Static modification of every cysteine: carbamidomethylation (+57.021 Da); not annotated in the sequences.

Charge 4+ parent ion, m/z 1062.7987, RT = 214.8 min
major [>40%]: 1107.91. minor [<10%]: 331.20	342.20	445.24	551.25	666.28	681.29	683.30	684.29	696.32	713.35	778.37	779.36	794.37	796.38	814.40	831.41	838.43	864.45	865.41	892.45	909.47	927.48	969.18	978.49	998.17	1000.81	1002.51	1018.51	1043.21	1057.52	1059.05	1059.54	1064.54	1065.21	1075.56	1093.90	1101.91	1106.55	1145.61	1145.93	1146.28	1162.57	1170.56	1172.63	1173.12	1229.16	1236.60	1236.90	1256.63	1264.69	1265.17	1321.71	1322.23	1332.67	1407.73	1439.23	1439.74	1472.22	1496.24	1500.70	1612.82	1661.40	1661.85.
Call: ILDENGATLPPGQEGDIALQVLPERPFGLFTHYVDNPSK (prob. 90%)
PTMs: none; Chemical formula: C192H295N49O60; Calculated mass: 4247.1539 Da; Precursor error: +2.8 ppm; Explained intensity: 62%; Bond coverage: 12 of 38; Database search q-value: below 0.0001; Taxon: Mus musculus; Measured neutral mass: 4247.166 Da
Interpreted peaks:
331.20,y3
342.20,b3
445.24,y4
696.32,b7-NH3
713.35,b7
796.38,b8-H2O
814.40,b8
909.47,b9-H2O
927.48,b9
1002.51,y17^2
1043.21,y28^3
1059.05,y18^2
1059.54,y18^2 M+1
1075.56,y29^3
1107.91,y30^3
1145.61,y31^3
1229.16,y21^2
1264.69,y22^2
1612.82,y29^2

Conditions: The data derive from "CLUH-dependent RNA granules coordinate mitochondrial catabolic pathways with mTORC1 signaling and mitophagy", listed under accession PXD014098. Biological source: Mus musculus. Conditions of this sample: material: primary hepatocytes; genotype: liver-specific Cluh knockout. The protein sample was treated with trypsin for digestion. MS/MS on Q Exactive, fragmentation by HCD.